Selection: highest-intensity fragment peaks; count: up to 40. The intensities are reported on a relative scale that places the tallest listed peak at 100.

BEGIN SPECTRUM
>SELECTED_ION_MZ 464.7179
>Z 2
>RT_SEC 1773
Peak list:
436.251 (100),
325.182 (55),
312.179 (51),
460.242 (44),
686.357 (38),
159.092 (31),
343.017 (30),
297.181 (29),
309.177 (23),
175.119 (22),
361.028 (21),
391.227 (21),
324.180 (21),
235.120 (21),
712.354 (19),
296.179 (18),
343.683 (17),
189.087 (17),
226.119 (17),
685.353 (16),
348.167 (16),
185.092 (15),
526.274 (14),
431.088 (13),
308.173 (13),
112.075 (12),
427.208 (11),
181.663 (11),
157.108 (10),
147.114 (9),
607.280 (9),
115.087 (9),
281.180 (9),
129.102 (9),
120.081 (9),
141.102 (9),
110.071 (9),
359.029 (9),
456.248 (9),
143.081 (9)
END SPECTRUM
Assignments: y1 175.119, y2 312.179, y3 427.208, y4 526.274, y5 712.354, y1-H2O 157.108, y5-NH3^2 348.167, a2 189.087, immonium H 110.071, immonium W 159.092
Likeliest peptide: SEWVDHR (confidence 0.99)
Mods: none
Formula: C40H57N13O13
Calculated mass: 927.4199 Da
Bonds covered: 5 of 6
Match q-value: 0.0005
Organism: Mycobacterium tuberculosis
Order not fixed by the main ion series: S1-E2

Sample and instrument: Species of origin: Mycobacterium tuberculosis H37Rv. The protease used was trypsin. Instrument | Orbitrap Eclipse.